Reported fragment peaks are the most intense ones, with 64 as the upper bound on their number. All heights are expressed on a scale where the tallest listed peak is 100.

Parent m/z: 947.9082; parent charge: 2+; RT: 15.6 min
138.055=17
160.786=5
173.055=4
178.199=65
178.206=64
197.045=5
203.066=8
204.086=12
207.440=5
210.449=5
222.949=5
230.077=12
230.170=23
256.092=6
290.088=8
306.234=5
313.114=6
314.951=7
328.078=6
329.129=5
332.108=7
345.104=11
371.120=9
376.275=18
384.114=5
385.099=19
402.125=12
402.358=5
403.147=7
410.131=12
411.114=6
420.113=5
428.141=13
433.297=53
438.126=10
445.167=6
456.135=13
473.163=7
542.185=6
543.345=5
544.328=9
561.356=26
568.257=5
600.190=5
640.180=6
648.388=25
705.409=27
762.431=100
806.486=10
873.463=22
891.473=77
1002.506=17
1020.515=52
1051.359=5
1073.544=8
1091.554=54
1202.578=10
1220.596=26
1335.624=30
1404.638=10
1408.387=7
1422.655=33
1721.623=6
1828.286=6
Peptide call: DNDGASDEAEEGGSQGK[TMT6plex] (99%)
Modifications: a TMT 6/10/11-plex tag on K17
Error: -0.5 ppm
Backbone bonds with an ion: 15 of 16
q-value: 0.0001
Protein's organism: Mus musculus
Precursor neutral mass: 1893.802 Da
Assignments:
173.055,int(DG)
203.066,int(SD)
230.077,b2
230.170,intact tag
328.078,b3-NH3
332.108,int(SDE)
345.104,b3
376.275,y1
384.114,b4-H2O
385.099,b4-NH3
402.125,b4
403.147,int(ASDE)
433.297,y2
445.167,a5
456.135,b5-NH3
473.163,b5
542.185,b6-H2O
543.345,y3-H2O
544.328,y3-NH3
561.356,y3
648.388,y4
705.409,y5
762.431,y6
873.463,y7-H2O
891.473,y7
1002.506,y8-H2O
1020.515,y8
1073.544,y9-H2O
1091.554,y9
1202.578,y10-H2O
1220.596,y10
1335.624,y11
1404.638,y12-H2O
1422.655,y12

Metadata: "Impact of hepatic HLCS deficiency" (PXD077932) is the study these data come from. The sample is from Mus musculus. Recorded for this sample: run type: fraction series; material: liver; genotype: Hlcs floxed; time: 24 h fasted; tmt mix: eGFP-injected control and iCre-injected Hlcs liver knockout; fraction: 2. Proteins were cut into peptides with trypsin. For these measurements the instrument was Orbitrap Fusion Lumos and fragmentation was done by HCD.